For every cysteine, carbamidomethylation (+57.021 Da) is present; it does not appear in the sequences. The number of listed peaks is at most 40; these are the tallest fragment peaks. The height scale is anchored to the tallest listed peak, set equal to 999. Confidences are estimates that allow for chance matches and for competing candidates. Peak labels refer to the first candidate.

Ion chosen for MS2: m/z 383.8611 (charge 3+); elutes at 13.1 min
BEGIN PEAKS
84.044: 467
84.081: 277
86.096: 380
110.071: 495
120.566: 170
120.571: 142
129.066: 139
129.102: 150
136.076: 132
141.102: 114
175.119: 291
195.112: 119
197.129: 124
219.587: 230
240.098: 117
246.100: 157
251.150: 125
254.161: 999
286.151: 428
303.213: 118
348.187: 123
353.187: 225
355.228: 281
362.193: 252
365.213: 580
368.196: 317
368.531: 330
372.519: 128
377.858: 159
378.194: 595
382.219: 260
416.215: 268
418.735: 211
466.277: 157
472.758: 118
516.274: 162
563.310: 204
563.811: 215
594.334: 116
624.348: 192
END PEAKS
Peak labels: nothing assigned
Peptide: unknown
Precursor neutral mass: 1148.561 Da

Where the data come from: The sample comes from Caenorhabditis elegans. Sample details: treatment: BS3 cross-linking; dose: 0.5 mM BS3; extract: in-gel trypsin digest of cross-linked bands. The proteins underwent trypsin digestion. Instrument for these spectra: Orbitrap Ascend.